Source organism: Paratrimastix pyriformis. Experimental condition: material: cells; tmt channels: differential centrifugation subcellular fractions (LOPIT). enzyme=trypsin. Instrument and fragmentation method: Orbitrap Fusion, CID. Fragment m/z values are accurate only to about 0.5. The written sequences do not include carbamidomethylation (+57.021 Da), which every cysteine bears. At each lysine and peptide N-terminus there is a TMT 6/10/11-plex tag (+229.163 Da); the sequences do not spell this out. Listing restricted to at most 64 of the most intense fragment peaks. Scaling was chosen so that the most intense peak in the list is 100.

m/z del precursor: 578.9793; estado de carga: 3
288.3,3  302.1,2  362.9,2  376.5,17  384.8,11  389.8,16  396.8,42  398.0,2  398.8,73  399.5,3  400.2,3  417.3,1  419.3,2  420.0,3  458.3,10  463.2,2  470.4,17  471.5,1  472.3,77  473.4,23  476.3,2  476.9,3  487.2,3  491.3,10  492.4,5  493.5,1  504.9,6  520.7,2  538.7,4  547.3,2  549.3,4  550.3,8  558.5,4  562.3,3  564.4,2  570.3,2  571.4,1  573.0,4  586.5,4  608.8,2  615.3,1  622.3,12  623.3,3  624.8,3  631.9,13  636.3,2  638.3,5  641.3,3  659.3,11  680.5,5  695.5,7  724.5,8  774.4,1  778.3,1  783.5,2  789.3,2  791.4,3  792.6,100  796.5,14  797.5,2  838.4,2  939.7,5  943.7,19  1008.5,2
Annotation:
y1: 376.5
y2: 491.3
y3: 638.3
y4: 695.5
y5: 792.6
y5++: 396.8
y6: 939.7
y6++: 470.4
b3: 487.2
b4: 558.5
b5: 659.3
b6: 796.5
b6++: 398.8
b7: 943.7
b7++: 472.3
b9++: 549.3
b6-H2O++: 389.8
b6 isotope: 797.5
Suggested sequence: AGEATHFPGFDK [99%]
Modified residues: only the fixed ones
Bond coverage: 9 of 11
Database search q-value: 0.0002
Protein match: Plant auxin-responsive GH3 (PAPYR_1799, A0ABQ8UTE5)
Position in protein: 262-273